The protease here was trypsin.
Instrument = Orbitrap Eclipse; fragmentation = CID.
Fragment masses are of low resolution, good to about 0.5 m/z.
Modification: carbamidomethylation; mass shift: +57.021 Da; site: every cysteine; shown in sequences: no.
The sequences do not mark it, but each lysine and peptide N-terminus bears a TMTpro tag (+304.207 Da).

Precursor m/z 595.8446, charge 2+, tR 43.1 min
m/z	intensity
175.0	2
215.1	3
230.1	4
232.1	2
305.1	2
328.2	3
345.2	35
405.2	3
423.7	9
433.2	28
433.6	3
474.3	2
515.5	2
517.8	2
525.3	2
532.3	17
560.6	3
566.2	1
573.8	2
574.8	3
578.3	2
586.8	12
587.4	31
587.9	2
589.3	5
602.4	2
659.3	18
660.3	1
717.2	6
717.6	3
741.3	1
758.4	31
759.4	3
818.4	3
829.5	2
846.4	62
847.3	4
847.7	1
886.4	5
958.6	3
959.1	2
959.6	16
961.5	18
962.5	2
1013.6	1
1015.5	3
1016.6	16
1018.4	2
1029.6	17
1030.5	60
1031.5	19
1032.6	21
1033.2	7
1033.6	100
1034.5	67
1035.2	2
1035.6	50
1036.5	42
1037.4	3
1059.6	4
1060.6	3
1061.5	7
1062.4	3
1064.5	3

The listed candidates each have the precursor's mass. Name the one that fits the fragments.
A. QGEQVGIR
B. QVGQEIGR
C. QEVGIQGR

Candidate B. Per candidate, the matched b and y ions number 6 for A, 14 for B and 6 for C.

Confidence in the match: 99%
Annotated peaks:
ion	m/z
y1	175.0
y2-NH3	215.1
y2	232.1
y3-NH3	328.2
y3	345.2
a1	405.2
b1	433.2
b2	532.3
precursor-H2O++	586.8
b3	589.3
y6	659.3
y6 isotope	660.3
y7	758.4
y7 isotope	759.4
a5	818.4
b5	846.4
b5 isotope	847.3
b6	959.6
b7	1016.6